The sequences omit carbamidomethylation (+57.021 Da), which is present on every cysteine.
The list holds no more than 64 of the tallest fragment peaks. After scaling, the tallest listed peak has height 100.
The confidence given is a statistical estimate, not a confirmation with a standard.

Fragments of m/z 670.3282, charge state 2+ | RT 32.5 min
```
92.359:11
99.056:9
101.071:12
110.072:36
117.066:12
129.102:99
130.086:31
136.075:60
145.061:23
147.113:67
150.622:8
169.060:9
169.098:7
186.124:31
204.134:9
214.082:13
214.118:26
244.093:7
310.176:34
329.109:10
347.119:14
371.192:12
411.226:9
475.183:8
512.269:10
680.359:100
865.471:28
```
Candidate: GSSDQGKPATTYK
Conf.: 99%
Formula: C56H90N16O22; Calculated mass: 1338.6416 Da; Mass error: +0.2 ppm; Share of listed intensity explained: 85%; Taxon: Glycine max; Stretches of unproven order: G1-S2, S3-D4, G6-K7, P8-A9
Interpreted peaks: 101.071: immonium Q, 117.066: a2, 129.102: y1-H2O, 130.086: y1-NH3, 136.075: immonium Y, 145.061: b2, 147.113: y1, 169.098: internal-PA, 186.124: internal-GK, 214.082: b3-H2O, 244.093: internal-DQ, 310.176: y2, 329.109: b4-H2O, 347.119: b4, 371.192: internal-PATT, 411.226: y3, 475.183: b5, 512.269: y4, 680.359: y6, 865.471: y8

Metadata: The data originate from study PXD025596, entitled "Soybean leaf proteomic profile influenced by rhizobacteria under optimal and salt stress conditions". The sample was prepared from Glycine max. Soybean seeds were inoculated with the rhizobacteria Rhizobium sp. SL42, Hydrogenophaga sp. SL48, or both, with or without Bradyrhizobium japonicum, and grown under optimal or 150 mM NaCl conditions. Leaf proteomes were compared between inoculated and control plants to study growth promotion and salt stress responses. The sample: material: leaf; setting: growth chamber, vermiculite; time: 28 days after planting. Enzyme: trypsin. Spectrometer: Q Exactive HF.